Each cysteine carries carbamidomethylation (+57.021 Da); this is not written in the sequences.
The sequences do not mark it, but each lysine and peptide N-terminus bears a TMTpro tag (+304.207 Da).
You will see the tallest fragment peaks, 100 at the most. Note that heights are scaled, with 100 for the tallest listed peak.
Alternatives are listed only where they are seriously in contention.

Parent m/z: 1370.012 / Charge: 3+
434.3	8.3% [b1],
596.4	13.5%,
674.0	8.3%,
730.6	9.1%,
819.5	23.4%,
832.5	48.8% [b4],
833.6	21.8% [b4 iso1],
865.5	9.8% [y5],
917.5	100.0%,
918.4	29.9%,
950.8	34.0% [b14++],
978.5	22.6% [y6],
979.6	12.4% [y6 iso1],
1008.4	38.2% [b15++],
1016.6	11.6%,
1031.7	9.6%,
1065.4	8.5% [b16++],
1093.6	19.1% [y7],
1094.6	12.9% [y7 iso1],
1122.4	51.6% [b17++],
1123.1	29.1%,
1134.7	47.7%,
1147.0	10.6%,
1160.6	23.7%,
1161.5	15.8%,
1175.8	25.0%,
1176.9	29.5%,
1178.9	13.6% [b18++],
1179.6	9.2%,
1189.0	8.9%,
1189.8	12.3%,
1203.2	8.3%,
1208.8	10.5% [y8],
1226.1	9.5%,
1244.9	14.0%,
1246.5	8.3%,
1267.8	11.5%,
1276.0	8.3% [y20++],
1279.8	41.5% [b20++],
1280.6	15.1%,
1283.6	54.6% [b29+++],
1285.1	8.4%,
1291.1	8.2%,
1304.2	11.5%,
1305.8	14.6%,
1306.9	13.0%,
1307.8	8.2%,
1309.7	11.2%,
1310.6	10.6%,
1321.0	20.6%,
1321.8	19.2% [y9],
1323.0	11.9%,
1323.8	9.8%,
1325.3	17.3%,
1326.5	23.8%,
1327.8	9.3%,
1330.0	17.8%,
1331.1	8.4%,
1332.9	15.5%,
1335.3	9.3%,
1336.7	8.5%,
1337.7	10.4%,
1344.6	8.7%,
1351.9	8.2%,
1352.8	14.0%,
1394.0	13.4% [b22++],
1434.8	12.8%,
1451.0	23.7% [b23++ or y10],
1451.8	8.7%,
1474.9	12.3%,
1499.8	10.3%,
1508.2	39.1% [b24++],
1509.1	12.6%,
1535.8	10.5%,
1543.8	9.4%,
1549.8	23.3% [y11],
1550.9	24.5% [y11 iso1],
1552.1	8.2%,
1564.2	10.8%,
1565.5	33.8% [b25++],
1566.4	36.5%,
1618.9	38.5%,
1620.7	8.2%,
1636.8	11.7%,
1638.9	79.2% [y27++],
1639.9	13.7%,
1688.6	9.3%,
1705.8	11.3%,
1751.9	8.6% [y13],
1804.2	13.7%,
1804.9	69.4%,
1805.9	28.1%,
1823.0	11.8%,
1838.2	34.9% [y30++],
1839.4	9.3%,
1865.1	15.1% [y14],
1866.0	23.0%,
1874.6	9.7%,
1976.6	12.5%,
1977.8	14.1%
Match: EPWDGR(cit)DGELPVEDDIDLSDVELDDLGKDEL (doubtful); or EPWDGRDGELPVEDDIDLSDVELDDLGKDEL at M+1 (doubtful)
Observed mass: 4107.014 Da

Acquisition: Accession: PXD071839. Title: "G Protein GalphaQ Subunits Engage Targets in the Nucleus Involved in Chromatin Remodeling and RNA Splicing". The sample originates from Homo sapiens. Recorded for this sample: strain: HEK293A; material: cells; extract: streptavidin pulldown of biotinylated proteins; multiplexed conditions: Galphaq(Q209L)-TurboID, Galphaq(wild type)-TurboID, TurboID-CaaX control. Proteolysis: trypsin. The measurements used Orbitrap Fusion as the mass spectrometer and CID for fragmentation. Fragment tolerance: 0.5 m/z.